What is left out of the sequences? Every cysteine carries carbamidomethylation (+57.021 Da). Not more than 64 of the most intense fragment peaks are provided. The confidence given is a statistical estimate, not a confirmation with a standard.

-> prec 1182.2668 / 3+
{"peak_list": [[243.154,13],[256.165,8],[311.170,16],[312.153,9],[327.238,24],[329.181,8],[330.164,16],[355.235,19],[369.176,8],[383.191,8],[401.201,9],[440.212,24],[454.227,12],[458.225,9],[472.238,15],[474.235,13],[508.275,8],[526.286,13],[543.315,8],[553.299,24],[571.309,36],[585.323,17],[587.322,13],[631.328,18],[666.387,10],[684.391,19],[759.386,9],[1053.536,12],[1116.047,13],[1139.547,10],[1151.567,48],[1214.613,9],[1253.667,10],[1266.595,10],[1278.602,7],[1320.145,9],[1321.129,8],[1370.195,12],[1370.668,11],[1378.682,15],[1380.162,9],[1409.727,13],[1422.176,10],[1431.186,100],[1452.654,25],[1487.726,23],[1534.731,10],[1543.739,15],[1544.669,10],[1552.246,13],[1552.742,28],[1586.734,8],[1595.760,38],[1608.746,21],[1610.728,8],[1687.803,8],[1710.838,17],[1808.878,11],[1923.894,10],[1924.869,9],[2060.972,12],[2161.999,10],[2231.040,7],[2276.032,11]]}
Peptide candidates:
1) VAALSELPVNYILTHDSIGVGEDGPTHQPVETVS | good
Modified residues: none
Elemental formula: C156H246N40O54
Share of listed intensity explained: 68%
Backbone bonds with an ion: 14 of 33
Protein's organism: Ectocarpus siliculosus
Assignments: 256.165 int AAL; 311.170 int PVN; 312.153 int LSE-H2O; 327.238 a4; 330.164 int LSE; 355.235 b4; 401.201 int ALSE; 440.212 y8-NH3²⁺; 454.227 int QPVE; 474.235 int PVNY; 526.286 int PVETV; 543.315 a6; 553.299 b6-H2O; 571.309 b6; 631.328 y6; 666.387 b7-H2O; 684.391 b7; 759.386 y7; 1151.567 y11; 1253.667 b12-NH3; 1266.595 y12; 1422.176 y27-H2O²⁺; 1431.186 y27²⁺; 1452.654 y14; 1487.726 y28²⁺; 1543.739 y29-NH3²⁺; 1552.246 y29²⁺; 1552.742 y29²⁺ 13C; 1595.760 y30²⁺; 1608.746 y16; 1808.878 y18; 1923.894 y19; 2060.972 y20; 2161.999 y21

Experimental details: Sample from Ectocarpus siliculosus. The digestion used trypsin. Instrument: Q Exactive HF-X (fragmentation by HCD).